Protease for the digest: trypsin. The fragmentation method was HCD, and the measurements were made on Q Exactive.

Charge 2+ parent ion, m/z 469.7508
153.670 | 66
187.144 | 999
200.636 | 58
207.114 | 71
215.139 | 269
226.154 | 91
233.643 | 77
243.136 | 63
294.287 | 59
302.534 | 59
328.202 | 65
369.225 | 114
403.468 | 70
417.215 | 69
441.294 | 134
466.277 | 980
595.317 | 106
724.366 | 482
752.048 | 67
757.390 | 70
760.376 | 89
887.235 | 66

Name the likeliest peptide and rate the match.
TLEEPPPR (confidence 0.99)

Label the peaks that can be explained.
a2	187.144
b2	215.139
y4(2+)	233.643
internal LE	243.136
y3	369.225
y4	466.277
y5	595.317
y6	724.366

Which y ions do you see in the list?
y3, y4, y5 and y6.